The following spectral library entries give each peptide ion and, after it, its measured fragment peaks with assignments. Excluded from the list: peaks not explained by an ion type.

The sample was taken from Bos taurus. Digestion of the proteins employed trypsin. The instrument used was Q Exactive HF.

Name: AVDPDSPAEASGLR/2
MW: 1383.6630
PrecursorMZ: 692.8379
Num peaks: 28
143.118 60 a2
171.113 44 b2
175.119 18 y1
185.092 20 internal SP
203.066 4 internal DS
213.086 34 internal DP
215.104 7 internal VD
286.140 28 b3
300.119 30 internal PDS
328.114 19 internal DPD
345.222 5 y3
400.717 15 y8^2+
415.148 20 internal DPDS
432.258 11 y4
435.225 12 y9-18^2+
444.232 9 y9^2+
503.296 25 y5
541.269 20 y11-18^2+
550.272 47 y11^2+
598.782 9 y12-18^2+
607.784 12 y12^2+
632.335 15 y6
703.366 11 y7
800.425 100 y8
887.458 48 y9
1002.489 21 y10
1099.540 52 y11
1214.563 18 y12
Posterior probability: 99%

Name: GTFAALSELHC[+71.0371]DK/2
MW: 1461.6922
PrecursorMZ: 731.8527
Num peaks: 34
110.071 5 H immonium
120.081 100 F immonium
129.102 9 y1-18
131.082 9 a2
147.113 9 y1
159.077 9 b2
191.119 7 internal FA-28
201.125 6 internal LS
219.113 22 internal FA
288.135 74 b3-18
290.150 14 internal FAA
306.146 30 b3
312.114 8 internal HC[+71.0371]
359.172 14 b4-18
377.183 32 b4
420.224 16 a5
430.208 29 b5-18
436.187 48 y3
448.220 19 b5
467.226 7 internal SELH
508.246 14 y8^2+
543.291 13 b6-18
543.765 14 y9^2+
573.243 41 y4
579.285 17 y10^2+
652.818 16 y11^2+
686.329 24 y5
815.375 18 y6
884.393 6 y7-18
902.400 96 y7
1015.488 66 y8
1086.526 65 y9
1157.563 30 y10
1201.579 7 b11
Posterior probability: 99%